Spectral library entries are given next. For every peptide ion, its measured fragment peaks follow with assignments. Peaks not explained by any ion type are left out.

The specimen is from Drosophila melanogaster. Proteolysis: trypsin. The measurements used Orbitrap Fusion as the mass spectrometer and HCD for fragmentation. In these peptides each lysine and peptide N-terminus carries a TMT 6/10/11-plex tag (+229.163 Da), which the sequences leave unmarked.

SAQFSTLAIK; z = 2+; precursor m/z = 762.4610
	120.081 (30) = imm. F
	200.102 (33) = internal AQ
	230.170 (999) = tag ion
	289.206 (124) = a1
	317.201 (318) = b1
	360.243 (145) = a2
	370.227 (34) = b2-H2O
	373.207 (33) = internal STLA
	376.275 (796) = y1
	388.238 (308) = b2
	488.302 (181) = a3
	489.358 (358) = y2
	516.296 (564) = b3
	560.395 (451) = y3
	635.370 (162) = a4
	663.365 (305) = b4
	673.479 (204) = y4
	722.401 (54) = a5
	732.385 (40) = b5-H2O
	750.397 (259) = b5
	753.457 (103) = p-H2O 2+
	753.953 (131) = p-NH3 2+
	774.527 (173) = y5
	823.449 (86) = a6
	833.433 (169) = b6-H2O
	851.444 (396) = b6
	861.559 (304) = y6
	936.533 (104) = a7
	946.518 (113) = b7-H2O
	964.528 (381) = b7
	1007.569 (35) = a8
	1008.627 (202) = y7
	1035.564 (559) = b8
	1119.657 (31) = y8-NH3
	1120.656 (36) = a9
	1136.685 (88) = y8
	1148.648 (191) = b9
	1207.722 (73) = y9
Confidence: 99%